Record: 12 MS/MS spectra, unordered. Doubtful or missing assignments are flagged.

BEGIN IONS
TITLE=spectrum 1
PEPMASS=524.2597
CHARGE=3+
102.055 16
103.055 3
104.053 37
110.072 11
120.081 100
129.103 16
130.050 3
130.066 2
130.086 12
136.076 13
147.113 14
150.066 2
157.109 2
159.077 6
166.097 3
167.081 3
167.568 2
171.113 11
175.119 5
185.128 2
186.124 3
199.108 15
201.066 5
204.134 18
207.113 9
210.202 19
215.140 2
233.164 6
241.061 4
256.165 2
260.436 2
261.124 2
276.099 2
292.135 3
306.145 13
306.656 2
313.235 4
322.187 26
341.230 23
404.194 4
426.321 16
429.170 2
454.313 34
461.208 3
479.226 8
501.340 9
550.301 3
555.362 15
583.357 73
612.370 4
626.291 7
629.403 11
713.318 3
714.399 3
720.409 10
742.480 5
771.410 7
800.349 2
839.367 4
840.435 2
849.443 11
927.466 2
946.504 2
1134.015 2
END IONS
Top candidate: RLAIEMGSSFGW(diox)GK
Est. probability: 0.90
Competing matches: nothing close
Peaks accounted for: {"120.081": "imm(F)", "583.357": "b5", "104.053": "imm(M)", "454.313": "b4", "341.230": "b3", "204.134": "y2", "129.103": "y1-H2O", "102.055": "imm(E)", "426.321": "a4", "555.362": "a5", "147.113": "y1", "130.086": "y1-NH3", "479.226": "y4", "771.410": "b7", "626.291": "y5", "839.367": "y8-H2O", "404.194": "y3-H2O", "313.235": "a3", "714.399": "b6", "713.318": "y6", "186.124": "y2-H2O", "185.128": "internal LA", "927.466": "b9-H2O", "840.435": "b8-H2O", "276.099": "internal GW(diox)", "800.349": "y7"}

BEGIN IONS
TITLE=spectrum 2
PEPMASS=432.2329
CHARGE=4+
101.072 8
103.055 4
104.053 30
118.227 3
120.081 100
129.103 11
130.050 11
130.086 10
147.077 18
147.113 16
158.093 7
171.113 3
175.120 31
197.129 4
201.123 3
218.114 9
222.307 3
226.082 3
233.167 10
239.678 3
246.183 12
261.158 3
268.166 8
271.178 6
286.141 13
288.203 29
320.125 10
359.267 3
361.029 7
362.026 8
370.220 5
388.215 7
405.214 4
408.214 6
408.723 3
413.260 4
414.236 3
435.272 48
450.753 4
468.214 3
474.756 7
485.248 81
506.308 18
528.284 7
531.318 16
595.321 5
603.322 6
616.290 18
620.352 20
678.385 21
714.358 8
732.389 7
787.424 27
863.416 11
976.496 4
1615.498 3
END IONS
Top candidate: RKQDFGMIQNAFIR at M+2
Est. probability: 0.99
Competing matches: nothing close
Peaks accounted for: {"120.081": "imm(F)", "435.272": "y3", "175.120": "y1", "104.053": "imm(M)", "288.203": "y2", "620.352": "y5", "506.308": "y4", "863.416": "b7", "233.167": "internal FI-CO", "320.125": "internal DFG", "101.072": "imm(Q)", "714.358": "b6-H2O", "158.093": "y1-NH3", "528.284": "b4", "732.389": "b6", "603.322": "y5-NH3", "271.178": "y2-NH3", "976.496": "b8", "413.260": "b3", "261.158": "internal FI"}

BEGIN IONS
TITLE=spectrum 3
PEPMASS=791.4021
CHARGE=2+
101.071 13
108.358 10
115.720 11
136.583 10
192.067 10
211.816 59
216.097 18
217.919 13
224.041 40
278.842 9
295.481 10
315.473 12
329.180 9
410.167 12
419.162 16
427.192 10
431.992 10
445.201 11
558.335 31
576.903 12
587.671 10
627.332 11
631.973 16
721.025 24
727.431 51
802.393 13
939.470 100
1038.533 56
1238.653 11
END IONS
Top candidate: TNQTVVHEDNAAIR(me)
Est. probability: 0.65
Competing matches: TNQTVVHE(me)DNAAIR (confidence 0.10); TNQTVVHED(me)NAAIR (confidence 0.05)
These differ only in where the modification sits.
Peaks accounted for for the leading candidate: {"939.470": "y8", "1038.533": "y9", "558.335": "y5", "216.097": "b2", "101.071": "imm(Q)", "802.393": "y7", "1238.653": "y11", "445.201": "b4", "427.192": "b4-H2O", "329.180": "internal QTV"}

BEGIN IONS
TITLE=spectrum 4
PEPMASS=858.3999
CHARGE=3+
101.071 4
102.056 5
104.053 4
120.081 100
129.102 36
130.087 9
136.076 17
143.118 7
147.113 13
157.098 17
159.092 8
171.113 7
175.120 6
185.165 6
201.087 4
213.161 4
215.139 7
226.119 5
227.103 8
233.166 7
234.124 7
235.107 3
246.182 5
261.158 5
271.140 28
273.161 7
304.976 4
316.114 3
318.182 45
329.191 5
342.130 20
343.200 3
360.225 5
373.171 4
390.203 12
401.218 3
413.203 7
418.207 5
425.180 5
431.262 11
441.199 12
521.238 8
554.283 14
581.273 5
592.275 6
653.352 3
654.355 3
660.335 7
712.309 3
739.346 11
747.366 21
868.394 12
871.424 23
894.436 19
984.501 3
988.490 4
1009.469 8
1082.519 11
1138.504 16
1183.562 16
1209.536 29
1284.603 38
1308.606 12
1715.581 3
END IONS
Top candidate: no confident match

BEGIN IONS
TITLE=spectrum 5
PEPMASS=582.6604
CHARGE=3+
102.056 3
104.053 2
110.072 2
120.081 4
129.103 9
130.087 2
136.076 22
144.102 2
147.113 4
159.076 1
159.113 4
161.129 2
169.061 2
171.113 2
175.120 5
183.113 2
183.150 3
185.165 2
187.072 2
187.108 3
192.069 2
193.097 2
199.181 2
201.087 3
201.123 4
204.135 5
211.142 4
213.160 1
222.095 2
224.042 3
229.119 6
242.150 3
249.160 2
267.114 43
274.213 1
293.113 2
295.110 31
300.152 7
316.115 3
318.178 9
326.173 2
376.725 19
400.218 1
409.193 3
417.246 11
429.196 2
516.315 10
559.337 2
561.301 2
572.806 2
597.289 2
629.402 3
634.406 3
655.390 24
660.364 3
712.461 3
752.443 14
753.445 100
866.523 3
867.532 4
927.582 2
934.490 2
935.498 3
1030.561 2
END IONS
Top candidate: EGYELQVSKPE(me)VIIK
Est. probability: 0.30
Competing matches: nothing close
Peaks accounted for: {"136.076": "imm(Y)", "129.103": "y1-H2O", "147.113": "y1", "102.056": "a1", "634.406": "y11²⁺", "712.461": "y6", "187.072": "b2", "130.087": "y1-NH3", "169.061": "b2-H2O", "927.582": "y8", "159.076": "a2"}

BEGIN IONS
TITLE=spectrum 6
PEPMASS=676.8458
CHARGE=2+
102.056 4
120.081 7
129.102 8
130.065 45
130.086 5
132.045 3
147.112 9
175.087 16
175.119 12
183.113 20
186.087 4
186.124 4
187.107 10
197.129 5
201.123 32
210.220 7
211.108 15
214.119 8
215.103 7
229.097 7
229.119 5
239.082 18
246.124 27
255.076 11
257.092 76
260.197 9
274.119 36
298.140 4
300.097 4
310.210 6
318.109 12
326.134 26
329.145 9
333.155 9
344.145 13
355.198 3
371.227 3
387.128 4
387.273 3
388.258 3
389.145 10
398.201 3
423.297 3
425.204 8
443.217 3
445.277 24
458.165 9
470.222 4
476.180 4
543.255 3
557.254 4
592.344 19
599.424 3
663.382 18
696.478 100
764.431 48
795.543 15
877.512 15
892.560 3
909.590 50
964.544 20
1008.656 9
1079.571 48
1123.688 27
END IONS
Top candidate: AW(ox)DSITAFGQLK
Est. probability: 0.75
Competing matches: nothing close
Peaks accounted for: {"1079.571": "y10", "764.431": "y7", "274.119": "b2", "246.124": "a2", "445.277": "y4", "964.544": "y9", "592.344": "y5", "663.382": "y6", "877.512": "y8", "389.145": "b3", "333.155": "internal FGQ", "260.197": "y2", "147.112": "y1", "458.165": "b4-H2O", "129.102": "y1-H2O", "120.081": "imm(F)", "130.086": "y1-NH3", "476.180": "b4", "388.258": "y3", "371.227": "y3-NH3"}

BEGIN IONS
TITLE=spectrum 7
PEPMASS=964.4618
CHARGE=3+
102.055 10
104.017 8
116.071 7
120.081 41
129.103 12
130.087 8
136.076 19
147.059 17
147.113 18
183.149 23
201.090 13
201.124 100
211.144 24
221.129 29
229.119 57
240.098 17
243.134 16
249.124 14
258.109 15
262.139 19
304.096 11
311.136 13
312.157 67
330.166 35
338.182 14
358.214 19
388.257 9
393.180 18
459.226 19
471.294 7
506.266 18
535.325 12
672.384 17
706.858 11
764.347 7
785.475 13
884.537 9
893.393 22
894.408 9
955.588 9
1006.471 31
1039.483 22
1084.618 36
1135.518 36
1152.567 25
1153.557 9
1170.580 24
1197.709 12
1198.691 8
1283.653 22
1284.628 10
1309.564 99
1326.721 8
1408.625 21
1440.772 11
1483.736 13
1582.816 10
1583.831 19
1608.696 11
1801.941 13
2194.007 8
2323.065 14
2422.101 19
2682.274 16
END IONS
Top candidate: unknown

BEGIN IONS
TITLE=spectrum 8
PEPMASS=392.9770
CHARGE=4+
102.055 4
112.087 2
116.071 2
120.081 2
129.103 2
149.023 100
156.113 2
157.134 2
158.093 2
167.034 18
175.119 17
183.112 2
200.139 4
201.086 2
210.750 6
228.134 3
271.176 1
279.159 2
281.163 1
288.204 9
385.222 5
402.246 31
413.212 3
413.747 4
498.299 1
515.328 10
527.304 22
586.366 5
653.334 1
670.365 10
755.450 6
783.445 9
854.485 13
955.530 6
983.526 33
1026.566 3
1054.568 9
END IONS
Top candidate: RRVDE(me)LAEALNLR
Est. probability: 0.70
Competing matches: R(me)RVDELAEALNLR (confidence 0.05); RR(me)VDELAEALNLR (confidence 0.05)
These differ only in where the modification sits.
Peaks accounted for for the leading candidate: {"983.526": "b8", "402.246": "y3", "527.304": "b4", "175.119": "y1", "854.485": "b7", "515.328": "y4", "670.365": "b5", "288.204": "y2", "1054.568": "b9", "783.445": "b6", "755.450": "a6", "955.530": "a8", "385.222": "y3-NH3", "586.366": "y5", "102.055": "imm(E)", "200.139": "internal LN-CO", "228.134": "internal LN", "1026.566": "a9", "158.093": "y1-NH3", "112.087": "imm(R-NH3)", "201.086": "internal AE", "271.176": "y2-NH3", "653.334": "b5-NH3", "498.299": "y4-NH3"}

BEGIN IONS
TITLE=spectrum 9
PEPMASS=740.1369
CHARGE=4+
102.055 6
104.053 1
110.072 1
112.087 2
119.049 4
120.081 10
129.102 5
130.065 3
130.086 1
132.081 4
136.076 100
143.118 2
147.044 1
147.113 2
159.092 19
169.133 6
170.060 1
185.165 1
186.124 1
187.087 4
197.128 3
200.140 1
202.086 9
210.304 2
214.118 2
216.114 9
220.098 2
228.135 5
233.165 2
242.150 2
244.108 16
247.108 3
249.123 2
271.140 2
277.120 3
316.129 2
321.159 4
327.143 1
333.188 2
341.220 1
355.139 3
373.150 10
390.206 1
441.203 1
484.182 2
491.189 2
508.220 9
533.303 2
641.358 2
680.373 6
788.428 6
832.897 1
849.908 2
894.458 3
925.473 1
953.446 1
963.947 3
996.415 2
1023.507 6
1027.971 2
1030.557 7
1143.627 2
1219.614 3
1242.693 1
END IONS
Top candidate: RLLEEFLELVQIDSETKHE[+14.0157]AEIC[+71.0371]K
Est. probability: 0.10
Competing matches: RLLEEFLELVQIDSETKHEAE[+14.0157]IC[+71.0371]K (confidence 0.10); RLLEEFLELVQIDSE[+14.0157]TKHEAEIC[+71.0371]K (confidence 0.10); RLLEEFLELVQID[+14.0157]SETKHEAEIC[+71.0371]K (confidence 0.05)
These differ only in where the modification sits.
Peaks accounted for for the leading candidate: {"120.081": "imm(F)", "1030.557": "b8", "102.055": "imm(E)", "788.428": "b6", "129.102": "y1-H2O", "321.159": "y2", "1143.627": "b9", "641.358": "b5", "112.087": "imm(R-NH3)", "147.113": "y1", "849.908": "y14-NH3²⁺", "130.086": "y1-NH3", "1242.693": "b10", "110.072": "imm(H)"}

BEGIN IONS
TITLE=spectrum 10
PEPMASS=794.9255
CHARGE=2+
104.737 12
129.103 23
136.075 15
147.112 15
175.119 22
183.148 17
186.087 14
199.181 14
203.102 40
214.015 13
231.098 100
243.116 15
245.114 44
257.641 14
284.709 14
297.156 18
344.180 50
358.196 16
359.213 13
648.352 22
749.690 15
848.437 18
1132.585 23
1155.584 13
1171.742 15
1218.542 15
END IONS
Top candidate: TELINAVAEASE(me)LSK
Est. probability: 0.35
Competing matches: nothing close
Peaks accounted for: {"231.098": "b2", "344.180": "b3", "203.102": "a2", "1132.585": "y11", "129.103": "y1-H2O", "648.352": "y6", "848.437": "y8", "147.112": "y1", "186.087": "internal NA"}

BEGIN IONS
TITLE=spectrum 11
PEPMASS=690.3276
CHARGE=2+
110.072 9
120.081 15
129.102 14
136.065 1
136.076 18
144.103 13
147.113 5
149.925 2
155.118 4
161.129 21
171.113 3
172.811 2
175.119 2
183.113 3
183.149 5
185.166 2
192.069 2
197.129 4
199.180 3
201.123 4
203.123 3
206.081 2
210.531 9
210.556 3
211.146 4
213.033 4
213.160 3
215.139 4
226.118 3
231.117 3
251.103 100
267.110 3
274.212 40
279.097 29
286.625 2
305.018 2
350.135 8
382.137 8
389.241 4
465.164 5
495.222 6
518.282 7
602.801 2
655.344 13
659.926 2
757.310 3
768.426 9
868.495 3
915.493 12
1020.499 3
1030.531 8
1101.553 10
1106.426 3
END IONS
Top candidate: none found

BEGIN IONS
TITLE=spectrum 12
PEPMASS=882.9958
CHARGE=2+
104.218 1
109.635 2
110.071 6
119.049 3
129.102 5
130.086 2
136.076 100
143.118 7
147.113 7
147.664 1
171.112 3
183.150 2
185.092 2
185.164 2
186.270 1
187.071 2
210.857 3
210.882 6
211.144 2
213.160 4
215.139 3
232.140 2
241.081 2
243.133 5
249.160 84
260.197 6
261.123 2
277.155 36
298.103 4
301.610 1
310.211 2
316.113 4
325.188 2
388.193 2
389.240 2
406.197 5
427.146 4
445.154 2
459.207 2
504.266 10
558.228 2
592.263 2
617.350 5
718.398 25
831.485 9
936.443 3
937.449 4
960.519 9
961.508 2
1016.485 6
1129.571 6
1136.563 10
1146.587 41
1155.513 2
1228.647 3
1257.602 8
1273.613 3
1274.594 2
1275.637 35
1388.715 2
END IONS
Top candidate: VLNPIVIGNENE(me)IQAK
Est. probability: 0.20
Competing matches: VLNPIVIGNE(me)NEIQAK (confidence 0.15)
These differ only in where the modification sits.
Peaks accounted for for the leading candidate: {"1146.587": "b11-NH3", "147.113": "y1", "1016.485": "y9", "1129.571": "y10", "129.102": "y1-H2O", "213.160": "b2", "1228.647": "y11", "130.086": "y1-NH3", "185.164": "a2"}

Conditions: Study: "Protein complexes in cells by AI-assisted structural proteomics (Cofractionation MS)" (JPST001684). The sample material stems from Bacillus subtilis subsp. subtilis str. 168. Protease used: trypsin. Measured on Q Exactive.